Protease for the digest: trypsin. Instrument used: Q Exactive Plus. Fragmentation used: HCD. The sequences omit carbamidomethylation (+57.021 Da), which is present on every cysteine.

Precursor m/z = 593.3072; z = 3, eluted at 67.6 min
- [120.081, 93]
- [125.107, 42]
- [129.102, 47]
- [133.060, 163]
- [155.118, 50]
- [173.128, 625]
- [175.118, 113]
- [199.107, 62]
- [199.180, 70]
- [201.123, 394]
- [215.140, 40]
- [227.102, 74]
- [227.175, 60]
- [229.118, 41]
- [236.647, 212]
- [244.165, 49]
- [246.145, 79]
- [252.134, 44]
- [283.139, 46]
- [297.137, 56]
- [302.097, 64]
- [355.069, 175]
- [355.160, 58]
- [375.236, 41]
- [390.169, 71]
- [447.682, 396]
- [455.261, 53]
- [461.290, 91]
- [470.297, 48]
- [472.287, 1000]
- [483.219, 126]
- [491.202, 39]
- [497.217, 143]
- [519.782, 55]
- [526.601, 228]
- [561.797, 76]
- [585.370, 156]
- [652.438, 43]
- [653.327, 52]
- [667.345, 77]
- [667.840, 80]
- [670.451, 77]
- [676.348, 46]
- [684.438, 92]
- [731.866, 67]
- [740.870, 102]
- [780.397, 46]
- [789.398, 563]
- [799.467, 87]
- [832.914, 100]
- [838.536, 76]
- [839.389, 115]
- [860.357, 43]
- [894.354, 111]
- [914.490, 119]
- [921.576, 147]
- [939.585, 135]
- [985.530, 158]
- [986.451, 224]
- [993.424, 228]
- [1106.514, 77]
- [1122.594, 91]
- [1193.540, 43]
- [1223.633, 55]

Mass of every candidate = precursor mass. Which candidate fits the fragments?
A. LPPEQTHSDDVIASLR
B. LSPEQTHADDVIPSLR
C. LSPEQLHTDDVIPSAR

Answer: B
A count of matched b and y ions gives 3 for A, 18 for B and 7 for C.

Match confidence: firm
What each peak is: y_1 = 175.118, y_3 = 375.236, y_4 = 472.287, y_4++ = 236.647, y_5 = 585.370, y_6 = 684.438, y_7 = 799.467, y_8 = 914.490, y_9 = 985.530, y_10 = 1122.594, y_10++ = 561.797, y_11 = 1223.633, y_12++ = 676.348, y_13++ = 740.870, y_14++ = 789.398, y_14+++ = 526.601, y_15++ = 832.914, b_2 = 201.123, b_11 = 1193.540, y_4-NH3 = 455.261, y_12-H2O++ = 667.345, y_12-NH3++ = 667.840, y_13-H2O++ = 731.866, y_14-H2O++ = 780.397, a_2 = 173.128, internal-PE-CO = 199.107, internal-PE = 227.102, internal-ADD = 302.097, internal-PEQ = 355.160